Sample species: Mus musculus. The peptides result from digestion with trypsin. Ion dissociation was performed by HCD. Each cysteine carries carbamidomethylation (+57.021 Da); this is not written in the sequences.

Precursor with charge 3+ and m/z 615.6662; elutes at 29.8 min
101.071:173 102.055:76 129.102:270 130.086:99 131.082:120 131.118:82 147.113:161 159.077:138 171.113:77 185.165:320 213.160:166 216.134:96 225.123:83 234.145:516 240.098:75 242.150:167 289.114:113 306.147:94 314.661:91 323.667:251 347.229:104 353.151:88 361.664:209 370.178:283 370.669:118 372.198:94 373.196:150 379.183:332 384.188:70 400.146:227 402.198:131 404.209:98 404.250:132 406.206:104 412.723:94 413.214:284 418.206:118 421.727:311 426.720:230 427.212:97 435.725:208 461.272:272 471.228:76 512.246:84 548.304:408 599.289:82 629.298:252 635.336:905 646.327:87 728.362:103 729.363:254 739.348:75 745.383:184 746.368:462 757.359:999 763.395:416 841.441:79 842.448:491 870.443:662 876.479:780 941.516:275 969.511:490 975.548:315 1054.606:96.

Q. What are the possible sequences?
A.
#1 GTGREQQIVIQSSGGLSK: high

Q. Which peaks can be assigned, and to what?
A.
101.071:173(imm Q) 102.055:76(imm E) 129.102:270(y(1)-H2O) 130.086:99(y(1)-NH3) 131.082:120(a(2)) 131.118:82(?) 147.113:161(y(1)) 159.077:138(b(2)) 171.113:77(GL internal) 185.165:320(IV-CO internal) 213.160:166(IV internal) 216.134:96(y(2)-H2O) 225.123:83(?) 234.145:516(y(2)) 240.098:75(?) 242.150:167(QI internal) 289.114:113(SSGG internal) 306.147:94(b(6)-H2O^2) 314.661:91(?) 323.667:251(?) 347.229:104(y(3)) 353.151:88(?) 361.664:209(?) 370.178:283(b(7)-H2O^2) 370.669:118(b(7)-NH3^2) 372.198:94(b(4)) 373.196:150(y(8)-H2O^2) 379.183:332(b(7)^2) 384.188:70(?) 400.146:227(?) 402.198:131(?) 404.209:98(?) 404.250:132(y(4)) 406.206:104(?) 412.723:94(?) 413.214:284(?) 418.206:118(?) 421.727:311(?) 426.720:230(b(8)-H2O^2) 427.212:97(b(8)-NH3^2) 435.725:208(b(8)^2) 461.272:272(y(5)) 471.228:76(GREQ internal) 512.246:84(?) 548.304:408(y(6)) 599.289:82(?) 629.298:252(b(6)) 635.336:905(y(7)) 646.327:87(?) 728.362:103(?) 729.363:254(a(7)) 739.348:75(b(7)-H2O) 745.383:184(y(8)-H2O) 746.368:462(y(8)-NH3) 757.359:999(b(7)) 763.395:416(y(8)) 841.441:79(?) 842.448:491(a(8)) 870.443:662(b(8)) 876.479:780(y(9)) 941.516:275(a(9)) 969.511:490(b(9)) 975.548:315(y(10)) 1054.606:96(?).

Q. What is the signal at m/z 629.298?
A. mz=629.298; ion=b(6); description=the first 6 residues (GTGREQ), charge 1+

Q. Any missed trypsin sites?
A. Uncut after R4; total 1.